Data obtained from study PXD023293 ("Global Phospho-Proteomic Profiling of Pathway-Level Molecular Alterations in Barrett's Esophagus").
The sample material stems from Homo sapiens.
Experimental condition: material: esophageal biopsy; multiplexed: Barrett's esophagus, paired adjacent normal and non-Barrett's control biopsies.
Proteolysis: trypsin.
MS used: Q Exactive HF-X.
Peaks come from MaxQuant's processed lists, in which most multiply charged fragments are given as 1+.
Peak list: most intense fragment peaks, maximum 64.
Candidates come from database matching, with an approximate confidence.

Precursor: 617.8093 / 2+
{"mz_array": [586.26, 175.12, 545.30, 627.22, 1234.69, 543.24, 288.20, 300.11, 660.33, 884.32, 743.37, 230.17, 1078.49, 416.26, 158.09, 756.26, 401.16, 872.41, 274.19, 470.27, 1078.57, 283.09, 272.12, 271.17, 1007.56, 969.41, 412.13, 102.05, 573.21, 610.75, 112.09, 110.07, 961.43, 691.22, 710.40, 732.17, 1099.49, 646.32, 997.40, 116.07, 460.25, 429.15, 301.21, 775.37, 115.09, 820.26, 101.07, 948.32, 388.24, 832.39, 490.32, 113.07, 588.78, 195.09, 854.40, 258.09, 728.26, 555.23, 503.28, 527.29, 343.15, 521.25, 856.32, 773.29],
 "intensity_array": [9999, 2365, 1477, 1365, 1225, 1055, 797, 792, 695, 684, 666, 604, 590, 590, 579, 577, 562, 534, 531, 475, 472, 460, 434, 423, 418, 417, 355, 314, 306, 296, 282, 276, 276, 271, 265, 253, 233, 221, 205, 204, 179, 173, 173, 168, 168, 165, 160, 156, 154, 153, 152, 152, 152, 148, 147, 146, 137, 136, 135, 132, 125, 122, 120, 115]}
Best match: [TMT6plex]-SEAEEGEVR, strong, 90%
Explained intensity: 16% | Backbone bonds with an ion: 5 of 8 | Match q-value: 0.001 | Species: Homo sapiens | Stretches of unproven order: S1-E4
Fragment matches: imm. E (102.05) | imm. R-NH3 (112.09) | y1-NH3 (158.09) | y1 (175.12) | tag ion (230.17) | y2 (274.19) | y4 (460.25) | b4 (646.32) | b5 (775.37) | b6 (832.39) | b7 (961.43)